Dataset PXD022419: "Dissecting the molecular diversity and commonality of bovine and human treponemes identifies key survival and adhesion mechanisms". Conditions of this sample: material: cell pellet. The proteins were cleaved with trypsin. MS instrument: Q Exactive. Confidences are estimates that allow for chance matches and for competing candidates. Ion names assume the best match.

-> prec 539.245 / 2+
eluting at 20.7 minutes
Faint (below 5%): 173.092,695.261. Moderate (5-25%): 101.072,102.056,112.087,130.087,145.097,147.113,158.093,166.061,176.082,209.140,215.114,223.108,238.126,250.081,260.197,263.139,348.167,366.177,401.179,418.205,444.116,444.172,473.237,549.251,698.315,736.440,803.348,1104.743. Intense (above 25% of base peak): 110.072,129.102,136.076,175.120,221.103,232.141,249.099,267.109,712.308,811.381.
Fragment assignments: 102.056 a1, 110.072 imm. H, 112.087 imm. R-NH3, 136.076 imm. Y, 158.093 y1-NH3, 175.120 y1, 215.114 y2-NH3, 232.141 y2, 249.099 b2-H2O, 263.139 internal VY, 267.109 b2, 348.167 b3-H2O, 366.177 b3, 401.179 y4-NH3, 418.205 y4, 549.251 y5, 712.308 y6, 811.381 y7
Putative peptide: EHVYMADGR
Assignment confidence: 99%
Modified residues: none
Theoretical neutral mass: 1076.4709 Da
Bonds covered: 6 of 8
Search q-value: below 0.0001
Neutral mass: 1076.475 Da